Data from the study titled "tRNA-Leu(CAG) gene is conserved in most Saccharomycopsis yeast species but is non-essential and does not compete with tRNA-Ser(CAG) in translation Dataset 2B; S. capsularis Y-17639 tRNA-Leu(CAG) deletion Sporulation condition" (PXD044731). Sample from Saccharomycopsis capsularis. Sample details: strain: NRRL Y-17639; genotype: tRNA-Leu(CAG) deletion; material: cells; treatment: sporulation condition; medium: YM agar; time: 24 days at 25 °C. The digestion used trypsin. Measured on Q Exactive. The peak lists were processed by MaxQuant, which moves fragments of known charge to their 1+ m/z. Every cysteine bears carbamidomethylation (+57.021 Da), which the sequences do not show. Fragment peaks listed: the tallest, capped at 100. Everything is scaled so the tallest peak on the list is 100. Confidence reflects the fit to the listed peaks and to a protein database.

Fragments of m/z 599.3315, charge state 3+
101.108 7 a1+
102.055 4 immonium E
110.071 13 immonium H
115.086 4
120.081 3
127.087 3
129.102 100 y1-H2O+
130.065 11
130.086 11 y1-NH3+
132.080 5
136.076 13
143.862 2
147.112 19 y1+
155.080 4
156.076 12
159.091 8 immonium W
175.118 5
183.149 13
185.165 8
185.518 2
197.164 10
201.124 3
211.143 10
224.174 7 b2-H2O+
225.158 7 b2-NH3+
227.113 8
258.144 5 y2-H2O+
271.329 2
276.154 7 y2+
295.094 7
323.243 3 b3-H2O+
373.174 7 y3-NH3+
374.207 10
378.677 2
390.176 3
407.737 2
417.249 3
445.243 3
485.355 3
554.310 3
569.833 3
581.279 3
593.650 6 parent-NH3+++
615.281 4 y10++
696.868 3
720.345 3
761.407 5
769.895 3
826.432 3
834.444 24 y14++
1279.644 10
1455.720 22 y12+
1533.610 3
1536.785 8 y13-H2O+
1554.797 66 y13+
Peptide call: KLVLIRHGSSEWNEK
Confidence in the match: good
Modified residues: none
Precursor mass error: -0.8 ppm
Matched intensity: 63%
Bonds covered: 6 of 14
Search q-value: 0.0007
Neutral mass: 1794.973 Da
Order not shown by the fragments: R6-N13